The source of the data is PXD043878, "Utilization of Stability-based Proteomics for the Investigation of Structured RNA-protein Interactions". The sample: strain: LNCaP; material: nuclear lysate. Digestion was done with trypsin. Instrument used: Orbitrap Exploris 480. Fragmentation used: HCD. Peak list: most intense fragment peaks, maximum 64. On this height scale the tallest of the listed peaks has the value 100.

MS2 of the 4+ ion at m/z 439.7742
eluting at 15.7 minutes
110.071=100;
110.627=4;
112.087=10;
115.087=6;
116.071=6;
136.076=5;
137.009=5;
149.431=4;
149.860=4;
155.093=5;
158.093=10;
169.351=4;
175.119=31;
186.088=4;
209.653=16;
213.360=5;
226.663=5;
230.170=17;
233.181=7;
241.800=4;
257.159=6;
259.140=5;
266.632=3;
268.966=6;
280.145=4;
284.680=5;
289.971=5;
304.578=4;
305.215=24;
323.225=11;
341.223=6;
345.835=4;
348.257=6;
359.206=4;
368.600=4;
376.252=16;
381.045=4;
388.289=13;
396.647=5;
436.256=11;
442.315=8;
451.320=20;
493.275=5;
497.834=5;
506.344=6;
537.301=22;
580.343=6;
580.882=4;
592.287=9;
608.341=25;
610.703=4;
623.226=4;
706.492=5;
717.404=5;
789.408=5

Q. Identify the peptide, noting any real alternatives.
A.
1. (+304.21)-MTAHQK(+304.21)K(+304.21), 99%

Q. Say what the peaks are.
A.
ion	m/z
immonium H	110.071
cleaved tag	305.215
b1	436.256
y2++	442.315
y1	451.320
y3-NH3++	497.834
y3++	506.344
b2	537.301
a3	580.343
b3	608.341

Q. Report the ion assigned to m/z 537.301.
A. Assignment for m/z 537.301: b2, i.e. the first 2 residues (MT), charge 1+.

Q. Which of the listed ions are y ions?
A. y1, y2 and y3.

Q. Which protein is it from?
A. FK506-binding protein 15 (FKBP15, Q5T1M5), residues 659 to 665.